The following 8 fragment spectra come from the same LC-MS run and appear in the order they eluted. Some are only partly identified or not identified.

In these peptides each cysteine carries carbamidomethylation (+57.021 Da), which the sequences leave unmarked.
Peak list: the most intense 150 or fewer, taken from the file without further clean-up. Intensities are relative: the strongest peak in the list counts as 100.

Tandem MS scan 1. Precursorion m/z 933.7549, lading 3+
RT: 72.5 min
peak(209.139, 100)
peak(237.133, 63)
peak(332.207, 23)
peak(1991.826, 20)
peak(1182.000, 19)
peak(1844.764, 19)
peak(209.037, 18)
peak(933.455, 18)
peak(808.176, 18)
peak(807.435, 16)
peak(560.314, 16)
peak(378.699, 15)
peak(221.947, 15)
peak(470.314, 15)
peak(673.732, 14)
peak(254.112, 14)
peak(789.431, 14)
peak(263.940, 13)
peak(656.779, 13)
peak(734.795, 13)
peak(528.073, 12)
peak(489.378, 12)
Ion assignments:
209.139	a_2
237.133	b_2
332.207	b_3-H2O
560.314	y_4
789.431	b_8-H2O
807.435	b_8
1844.764	y_15
1991.826	y_16
What it could be:
* HVLSPSSVFFDDFDEEGNTDRQEK with an M+1 precursor, 0.60

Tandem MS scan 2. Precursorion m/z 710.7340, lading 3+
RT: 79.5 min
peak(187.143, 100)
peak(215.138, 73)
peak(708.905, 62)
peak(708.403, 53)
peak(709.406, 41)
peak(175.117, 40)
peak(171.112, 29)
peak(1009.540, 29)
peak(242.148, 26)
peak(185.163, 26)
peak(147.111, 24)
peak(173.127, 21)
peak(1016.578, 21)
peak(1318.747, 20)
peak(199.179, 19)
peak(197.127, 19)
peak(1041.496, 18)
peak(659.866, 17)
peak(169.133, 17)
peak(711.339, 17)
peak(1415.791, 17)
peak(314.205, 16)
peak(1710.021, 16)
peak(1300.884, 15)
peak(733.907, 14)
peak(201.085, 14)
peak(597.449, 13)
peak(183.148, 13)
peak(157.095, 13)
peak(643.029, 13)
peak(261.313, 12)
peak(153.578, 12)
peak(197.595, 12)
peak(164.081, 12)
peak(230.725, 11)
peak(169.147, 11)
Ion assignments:
147.111	y_1
171.112	internal VA
187.143	a_2
197.127	b_2-H2O
201.085	internal AE
215.138	b_2
242.148	internal GLA
314.205	b_3
659.866	y_13²⁺
708.403	y_14²⁺
708.905	y_14²⁺ iso1
709.406	y_14²⁺ iso2
1009.540	y_10
1318.747	y_13
1415.791	y_14
What it could be:
* TLVAELSPPVLHDQGLAAGLK with an M+1 precursor, 0.90
Chemical formula: C96H161N25O29
Intensity explained: 61%
Bonds covered: 6 of 20
Organism: Nitrospira moscoviensis

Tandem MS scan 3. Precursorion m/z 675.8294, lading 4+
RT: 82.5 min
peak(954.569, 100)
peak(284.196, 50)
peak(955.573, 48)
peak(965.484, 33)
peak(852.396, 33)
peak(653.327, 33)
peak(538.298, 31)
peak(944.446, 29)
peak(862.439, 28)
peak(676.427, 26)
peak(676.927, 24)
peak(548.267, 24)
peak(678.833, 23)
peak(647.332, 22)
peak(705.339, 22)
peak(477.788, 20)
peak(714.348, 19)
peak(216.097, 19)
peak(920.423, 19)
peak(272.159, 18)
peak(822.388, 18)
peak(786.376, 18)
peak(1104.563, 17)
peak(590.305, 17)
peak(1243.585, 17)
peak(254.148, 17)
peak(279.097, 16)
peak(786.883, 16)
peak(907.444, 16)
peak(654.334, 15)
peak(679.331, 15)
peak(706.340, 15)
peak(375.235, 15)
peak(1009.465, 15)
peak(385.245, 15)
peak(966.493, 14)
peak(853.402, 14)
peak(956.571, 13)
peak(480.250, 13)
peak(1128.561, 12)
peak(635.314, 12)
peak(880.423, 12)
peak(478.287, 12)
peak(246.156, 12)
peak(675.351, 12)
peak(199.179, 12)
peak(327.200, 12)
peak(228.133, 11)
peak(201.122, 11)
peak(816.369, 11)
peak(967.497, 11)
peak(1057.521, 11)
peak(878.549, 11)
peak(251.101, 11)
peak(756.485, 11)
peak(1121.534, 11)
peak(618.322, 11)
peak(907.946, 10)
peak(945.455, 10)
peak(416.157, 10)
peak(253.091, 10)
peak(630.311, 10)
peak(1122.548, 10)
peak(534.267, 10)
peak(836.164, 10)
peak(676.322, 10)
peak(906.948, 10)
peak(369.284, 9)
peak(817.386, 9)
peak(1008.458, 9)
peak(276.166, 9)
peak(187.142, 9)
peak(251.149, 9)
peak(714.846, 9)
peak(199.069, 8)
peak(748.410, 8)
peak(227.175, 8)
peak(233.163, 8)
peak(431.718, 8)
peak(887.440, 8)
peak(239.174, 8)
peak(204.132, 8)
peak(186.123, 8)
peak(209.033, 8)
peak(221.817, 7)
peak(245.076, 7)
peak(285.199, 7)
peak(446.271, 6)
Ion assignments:
199.069	b_2-NH3
216.097	b_2
276.166	y_2
375.235	y_3
416.157	internal YHD
538.298	y_4
548.267	b_15³⁺
635.314	y_5-H2O
653.327	y_5
654.334	y_5 iso1
786.376	b_14²⁺
786.883	b_14²⁺ iso1
887.440	y_7
906.948	b_17²⁺
907.444	b_17²⁺ iso1
907.946	b_17²⁺ iso2
944.446	y_8
945.455	y_8 iso1
1057.521	y_9
1128.561	y_10
1243.585	y_11
What it could be:
* SQSLRPTESGLYHDALGAYDYVTR with an M+1 precursor, 0.90
Chemical formula: C118H179N33O40
Intensity explained: 24%
Bonds covered: 10 of 23
Organism: Nitrospira moscoviensis

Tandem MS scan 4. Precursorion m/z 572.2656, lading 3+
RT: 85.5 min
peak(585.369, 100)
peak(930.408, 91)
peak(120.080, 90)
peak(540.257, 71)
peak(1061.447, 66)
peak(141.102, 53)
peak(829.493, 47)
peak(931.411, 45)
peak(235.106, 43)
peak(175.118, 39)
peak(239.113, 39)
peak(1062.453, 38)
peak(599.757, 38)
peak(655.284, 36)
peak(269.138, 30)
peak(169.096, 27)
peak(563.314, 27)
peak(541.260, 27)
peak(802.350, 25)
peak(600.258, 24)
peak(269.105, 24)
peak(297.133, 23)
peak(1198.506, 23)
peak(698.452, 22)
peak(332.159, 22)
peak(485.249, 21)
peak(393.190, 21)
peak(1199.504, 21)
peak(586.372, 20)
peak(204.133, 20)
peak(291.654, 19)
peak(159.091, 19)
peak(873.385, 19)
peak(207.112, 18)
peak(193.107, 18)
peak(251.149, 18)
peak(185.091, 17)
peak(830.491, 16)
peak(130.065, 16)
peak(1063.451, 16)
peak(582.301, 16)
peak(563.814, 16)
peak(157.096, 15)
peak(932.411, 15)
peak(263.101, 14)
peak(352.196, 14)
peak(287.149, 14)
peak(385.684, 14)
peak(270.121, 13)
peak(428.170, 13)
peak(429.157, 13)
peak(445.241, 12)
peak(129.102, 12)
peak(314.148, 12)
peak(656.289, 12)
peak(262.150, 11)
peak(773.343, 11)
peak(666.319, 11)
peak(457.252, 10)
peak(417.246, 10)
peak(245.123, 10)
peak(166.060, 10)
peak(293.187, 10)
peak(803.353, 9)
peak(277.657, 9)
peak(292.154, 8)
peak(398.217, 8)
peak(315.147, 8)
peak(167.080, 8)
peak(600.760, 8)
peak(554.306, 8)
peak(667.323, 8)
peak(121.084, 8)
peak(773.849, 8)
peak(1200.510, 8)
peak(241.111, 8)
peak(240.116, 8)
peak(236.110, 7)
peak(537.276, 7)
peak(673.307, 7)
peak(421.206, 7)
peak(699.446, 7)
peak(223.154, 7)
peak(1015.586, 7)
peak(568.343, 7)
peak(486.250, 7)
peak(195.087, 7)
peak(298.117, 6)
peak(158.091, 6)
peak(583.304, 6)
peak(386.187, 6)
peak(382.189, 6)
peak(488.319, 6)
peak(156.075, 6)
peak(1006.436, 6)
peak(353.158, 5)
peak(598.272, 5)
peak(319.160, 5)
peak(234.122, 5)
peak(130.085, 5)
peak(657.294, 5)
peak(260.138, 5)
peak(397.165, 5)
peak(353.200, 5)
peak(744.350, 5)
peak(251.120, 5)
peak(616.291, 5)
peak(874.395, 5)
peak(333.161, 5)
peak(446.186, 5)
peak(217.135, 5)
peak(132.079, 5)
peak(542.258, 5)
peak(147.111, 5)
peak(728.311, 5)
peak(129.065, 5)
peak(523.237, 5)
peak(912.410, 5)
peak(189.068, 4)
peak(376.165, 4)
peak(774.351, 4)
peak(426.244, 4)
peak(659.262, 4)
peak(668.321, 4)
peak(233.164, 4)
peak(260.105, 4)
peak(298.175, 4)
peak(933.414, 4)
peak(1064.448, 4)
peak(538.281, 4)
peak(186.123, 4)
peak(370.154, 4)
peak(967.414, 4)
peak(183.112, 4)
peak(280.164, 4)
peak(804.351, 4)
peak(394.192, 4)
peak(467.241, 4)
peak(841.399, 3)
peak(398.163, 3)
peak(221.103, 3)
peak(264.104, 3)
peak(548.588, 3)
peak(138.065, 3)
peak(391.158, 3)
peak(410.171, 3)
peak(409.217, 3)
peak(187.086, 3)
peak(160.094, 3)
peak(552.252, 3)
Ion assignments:
120.080	F immonium
121.084	F immonium iso1
141.102	a_2
158.091	y_1-NH3
169.096	b_2
175.118	y_1
245.123	y_2-NH3
260.105	internal MGA
262.150	y_2
314.148	internal PSF-H2O
332.159	internal PSF
333.161	internal PSF iso1
376.165	y_3-NH3
382.189	internal IHM
391.158	internal GAFD
393.190	y_3
394.192	y_3 iso1
397.165	internal HMGA
398.217	internal FIH
410.171	internal FDF
421.206	b_8²⁺
445.241	internal PSFI
485.249	internal SFIH
486.250	internal SFIH iso1
540.257	y_4
541.260	y_4 iso1
542.258	y_4 iso2
582.301	internal PSFIH
583.304	internal PSFIH iso1
599.757	y_10²⁺
600.258	y_10²⁺ iso1
600.760	y_10²⁺ iso2
655.284	y_5
656.289	y_5 iso1
657.294	y_5 iso2
773.343	y_13²⁺
773.849	y_13²⁺ iso1
774.351	y_13²⁺ iso2
802.350	y_6
803.353	y_6 iso1
804.351	y_6 iso2
841.399	b_8
873.385	y_7
874.395	y_7 iso1
930.408	y_8
931.411	y_8 iso1
932.411	y_8 iso2
933.414	y_8 iso3
1061.447	y_9
1062.453	y_9 iso1
1063.451	y_9 iso2
1064.448	y_9 iso3
1198.506	y_10
1199.504	y_10 iso1
1200.510	y_10 iso2
What it could be:
* APSFIHMGAFDFMSR with an M+1 precursor, 0.99
Chemical formula: C78H112N20O20S2
Intensity explained: 50%
Bonds covered: 11 of 14
Organism: Nitrospira moscoviensis

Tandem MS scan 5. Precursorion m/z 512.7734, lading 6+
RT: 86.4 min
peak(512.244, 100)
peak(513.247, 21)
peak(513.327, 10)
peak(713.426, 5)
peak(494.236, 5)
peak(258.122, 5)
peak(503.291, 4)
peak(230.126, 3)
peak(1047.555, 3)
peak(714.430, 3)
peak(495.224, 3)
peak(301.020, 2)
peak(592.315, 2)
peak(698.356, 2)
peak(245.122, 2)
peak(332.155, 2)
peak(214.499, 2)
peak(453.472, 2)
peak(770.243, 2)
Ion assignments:
230.126	a_2
258.122	b_2
503.291	y_4
592.315	y_10²⁺
713.426	y_6
714.430	y_6 iso1
What it could be:
* AWPTMKPLLDAANHAVLGHGFEPLKAER with an M+2 precursor, 0.60

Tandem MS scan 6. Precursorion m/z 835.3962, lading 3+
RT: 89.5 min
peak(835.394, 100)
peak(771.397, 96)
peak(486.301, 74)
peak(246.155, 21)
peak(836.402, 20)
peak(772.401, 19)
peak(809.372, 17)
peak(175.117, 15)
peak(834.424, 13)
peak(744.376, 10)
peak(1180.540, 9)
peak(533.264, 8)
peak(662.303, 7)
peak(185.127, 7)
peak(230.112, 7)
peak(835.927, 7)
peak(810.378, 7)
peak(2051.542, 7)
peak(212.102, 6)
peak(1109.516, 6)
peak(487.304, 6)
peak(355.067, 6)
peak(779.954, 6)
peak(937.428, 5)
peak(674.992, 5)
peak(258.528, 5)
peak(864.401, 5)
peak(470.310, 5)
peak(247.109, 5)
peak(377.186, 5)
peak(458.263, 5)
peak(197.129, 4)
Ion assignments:
175.117	y_1
212.102	internal GAT-H2O
230.112	internal GAT
246.155	y_2
533.264	y_5
662.303	y_6
809.372	b_8
810.378	b_8 iso1
937.428	y_8
1109.516	b_11
1180.540	y_11
What it could be:
* STYTDLAGATQTIAATQFEATDAR with an M+1 precursor, 0.60
* STYTDLAGATQ[Deamidated]TIAATQFEATDAR, 0.30
Organism: Nitrospira moscoviensis

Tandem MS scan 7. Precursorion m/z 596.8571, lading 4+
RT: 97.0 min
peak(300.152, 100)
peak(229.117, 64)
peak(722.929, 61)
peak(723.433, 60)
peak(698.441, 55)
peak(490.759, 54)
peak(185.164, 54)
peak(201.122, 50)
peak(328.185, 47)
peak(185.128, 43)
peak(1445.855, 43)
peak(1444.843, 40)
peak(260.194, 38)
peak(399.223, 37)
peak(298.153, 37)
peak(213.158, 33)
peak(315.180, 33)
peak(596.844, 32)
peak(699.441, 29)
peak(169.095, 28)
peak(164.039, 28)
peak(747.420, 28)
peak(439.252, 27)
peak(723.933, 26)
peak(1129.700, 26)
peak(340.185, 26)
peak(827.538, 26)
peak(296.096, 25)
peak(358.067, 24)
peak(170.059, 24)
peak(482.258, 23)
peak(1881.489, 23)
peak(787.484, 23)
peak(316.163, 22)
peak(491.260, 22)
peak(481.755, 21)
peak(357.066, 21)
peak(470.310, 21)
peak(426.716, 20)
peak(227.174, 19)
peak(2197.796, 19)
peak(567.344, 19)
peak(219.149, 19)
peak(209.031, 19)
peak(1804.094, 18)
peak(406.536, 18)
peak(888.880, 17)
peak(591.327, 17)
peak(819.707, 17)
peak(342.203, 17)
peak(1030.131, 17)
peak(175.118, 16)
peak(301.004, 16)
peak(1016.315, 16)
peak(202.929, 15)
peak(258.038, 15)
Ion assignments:
185.128	b_2
260.194	y_2
300.152	b_3
316.163	internal PAF
328.185	internal DLV
340.185	internal PEI
342.203	internal EIV
399.223	internal ADLV
439.252	internal PEIV
698.441	y_6
699.441	y_6 iso1
722.929	y_13²⁺
723.433	y_13²⁺ iso1
723.933	y_13²⁺ iso2
1129.700	y_10
1444.843	y_13
1445.855	y_13 iso1
What it could be:
* LADLVLWKPAFFGVKPEIVLK with an M+1 precursor, 0.90
Chemical formula: C119H187N25O26
Intensity explained: 41%
Bonds covered: 6 of 20
Organism: Nitrospira moscoviensis

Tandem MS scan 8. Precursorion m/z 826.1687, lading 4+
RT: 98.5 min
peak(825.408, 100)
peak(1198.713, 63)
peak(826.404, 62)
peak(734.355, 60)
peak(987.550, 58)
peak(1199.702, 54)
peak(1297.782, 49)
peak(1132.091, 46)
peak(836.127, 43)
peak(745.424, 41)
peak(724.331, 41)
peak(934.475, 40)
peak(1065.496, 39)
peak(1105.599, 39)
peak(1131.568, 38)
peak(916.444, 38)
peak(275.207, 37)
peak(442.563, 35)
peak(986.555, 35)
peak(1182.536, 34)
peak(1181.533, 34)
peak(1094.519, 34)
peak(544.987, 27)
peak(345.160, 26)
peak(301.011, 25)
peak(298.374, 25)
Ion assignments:
275.207	y_2
734.355	b_6
745.424	y_7
934.475	b_8
986.555	y_9
987.550	y_9 iso1
1094.519	b_9
1181.533	b_10
1182.536	b_10 iso1
1198.713	y_11
1297.782	y_12
What it could be:
* ARPFFDSLCSFM[Oxidation]SSGPSLVLVLQGDNAIKK with an M+1 precursor, 0.85
Chemical formula: C147H234N38O44S2
Intensity explained: 43%
Bonds covered: 9 of 29
Organism: Nitrospira moscoviensis

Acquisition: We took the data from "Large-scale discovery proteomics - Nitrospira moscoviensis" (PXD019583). The material is from Nitrospira moscoviensis. Experimental condition: run type: fraction series; strain: M-1; genome: NZ_CP011801.1; material: cells; medium: NOB mineral salts medium with nitrite; setting: membrane bioreactor, steady state; extract: soluble protein fraction, high pH reversed-phase fractionated; fraction: high pH fraction 8. Proteolytic enzyme: trypsin. Analysis was carried out on Q Exactive.